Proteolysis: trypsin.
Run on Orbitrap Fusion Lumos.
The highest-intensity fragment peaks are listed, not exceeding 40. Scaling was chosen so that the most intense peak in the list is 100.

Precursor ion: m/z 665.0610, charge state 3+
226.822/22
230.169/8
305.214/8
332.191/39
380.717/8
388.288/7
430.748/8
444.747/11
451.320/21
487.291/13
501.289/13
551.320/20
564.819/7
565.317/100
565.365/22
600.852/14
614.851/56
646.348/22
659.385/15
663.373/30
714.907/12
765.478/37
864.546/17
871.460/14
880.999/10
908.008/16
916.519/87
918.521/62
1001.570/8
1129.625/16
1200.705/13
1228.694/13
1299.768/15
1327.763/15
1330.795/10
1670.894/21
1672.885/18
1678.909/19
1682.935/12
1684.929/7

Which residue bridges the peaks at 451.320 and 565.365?
They sit 114.045 apart, and that matches asparagine (N) (residue mass 114.043).

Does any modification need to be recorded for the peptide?
Yes, list a TMTpro tag on the N-terminus and a TMTpro tag on K12.

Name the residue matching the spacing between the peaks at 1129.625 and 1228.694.
The gap comes to 99.069. The residue that fits is valine (V), residue mass 99.068.

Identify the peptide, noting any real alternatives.
  (tmtpro)-SRDPQLQVVTNK(tmtpro) | secure

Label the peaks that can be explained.
  305.214 intact tag
  332.191 b3++
  380.717 b4++
  444.747 b5++
  451.320 y1
  501.289 b6++
  565.317 b7++
  565.365 y2
  614.851 b8++
  646.348 b3-NH3
  659.385 prec-NH3+++
  663.373 b3
  714.907 b10++
  765.478 y4
  864.546 y5
  871.460 b5-NH3
  1001.570 b6
  1129.625 b7
  1200.705 a8
  1228.694 b8
  1299.768 a9
  1327.763 b9
  1330.795 y9

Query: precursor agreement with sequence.
Theory gives m/z 665.0610; the error is then -0.1 ppm.

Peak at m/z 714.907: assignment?
The identity of the m/z 714.907 peak is b10++: the first 10 residues (SRDPQLQVVT), charge 2+.

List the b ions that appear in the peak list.
b3, b4, b5, b6, b7, b8, b9 and b10.

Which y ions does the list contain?
y1, y2, y4, y5 and y9.